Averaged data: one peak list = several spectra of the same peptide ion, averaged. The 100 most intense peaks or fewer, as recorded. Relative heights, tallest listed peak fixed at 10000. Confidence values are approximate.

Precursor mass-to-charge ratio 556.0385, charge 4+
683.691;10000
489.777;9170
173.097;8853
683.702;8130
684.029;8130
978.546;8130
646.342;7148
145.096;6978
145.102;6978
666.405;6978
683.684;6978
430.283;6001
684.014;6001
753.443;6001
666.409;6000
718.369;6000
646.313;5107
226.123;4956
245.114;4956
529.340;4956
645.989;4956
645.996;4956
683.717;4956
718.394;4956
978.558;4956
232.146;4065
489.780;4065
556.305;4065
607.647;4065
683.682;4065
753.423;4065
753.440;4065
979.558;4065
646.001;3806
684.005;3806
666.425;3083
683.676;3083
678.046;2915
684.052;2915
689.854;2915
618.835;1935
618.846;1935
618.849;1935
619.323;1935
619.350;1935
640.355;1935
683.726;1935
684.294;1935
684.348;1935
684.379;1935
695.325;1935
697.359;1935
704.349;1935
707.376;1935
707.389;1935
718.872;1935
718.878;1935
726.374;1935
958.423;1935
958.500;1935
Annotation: 232.146 y2 +GR; 430.283 y4 +VV; 529.340 y5 +V; 666.405 y6 +H; 753.440 y7 +S; 978.546 y9 +PQ; 489.777 y9²⁺; 618.835 y12²⁺ +SGN; 689.854 y14²⁺ +AA; 718.369 y15²⁺ +G; 607.647 y19³⁺; 645.996 y20³⁺ +D; 683.684 y21³⁺ +L; 707.376 y22³⁺ +A; 173.097 b2 +TA; 145.096 a2; 718.872 y15²⁺ iso1; 718.878 y15²⁺ iso1; 979.558 y9 iso1
Proposed peptides:
#1 TALDAADKGAASGNPQSHVVVGR | 0.99
Mods: none | Formula: C92H153N31O33 | Monoisotopic mass: 2220.1247 Da | Intensity explained: 37% | Backbone bonds with an ion: 13 of 22

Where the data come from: Sample from Zea mays. Fragmented by CID.